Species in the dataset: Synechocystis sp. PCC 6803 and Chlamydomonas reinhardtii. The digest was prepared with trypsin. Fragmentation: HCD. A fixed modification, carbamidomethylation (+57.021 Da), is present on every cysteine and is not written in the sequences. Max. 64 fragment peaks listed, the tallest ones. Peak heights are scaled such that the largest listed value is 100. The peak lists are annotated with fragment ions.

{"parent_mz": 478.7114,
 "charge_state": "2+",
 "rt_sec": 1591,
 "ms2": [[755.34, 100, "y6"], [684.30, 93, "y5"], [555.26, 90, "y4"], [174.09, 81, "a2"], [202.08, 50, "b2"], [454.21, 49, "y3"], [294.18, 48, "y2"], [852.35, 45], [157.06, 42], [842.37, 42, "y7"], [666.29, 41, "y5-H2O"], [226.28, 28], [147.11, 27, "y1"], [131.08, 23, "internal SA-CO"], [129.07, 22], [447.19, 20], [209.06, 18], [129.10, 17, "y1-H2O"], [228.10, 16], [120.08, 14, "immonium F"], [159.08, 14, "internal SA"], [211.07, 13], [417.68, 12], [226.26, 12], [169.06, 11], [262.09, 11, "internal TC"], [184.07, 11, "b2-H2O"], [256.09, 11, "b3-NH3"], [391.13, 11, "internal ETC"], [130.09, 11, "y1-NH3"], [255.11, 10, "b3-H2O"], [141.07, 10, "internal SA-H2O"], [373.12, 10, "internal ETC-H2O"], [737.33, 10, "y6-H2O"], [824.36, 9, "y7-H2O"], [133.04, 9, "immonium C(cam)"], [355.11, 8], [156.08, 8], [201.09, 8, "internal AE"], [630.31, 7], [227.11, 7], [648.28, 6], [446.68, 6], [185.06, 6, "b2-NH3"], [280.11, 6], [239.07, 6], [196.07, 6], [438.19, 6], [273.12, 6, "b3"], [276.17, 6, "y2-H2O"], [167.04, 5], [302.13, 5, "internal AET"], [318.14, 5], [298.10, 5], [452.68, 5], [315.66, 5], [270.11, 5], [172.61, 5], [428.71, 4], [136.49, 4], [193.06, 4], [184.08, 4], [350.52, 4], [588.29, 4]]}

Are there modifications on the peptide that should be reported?
None.

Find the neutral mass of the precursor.
Taking the proton mass 1.00728 off the m/z and then multiplying by 2 gives 955.408 Da.

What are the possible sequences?
NSAETCFK 99%

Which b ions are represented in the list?
b2 and b3.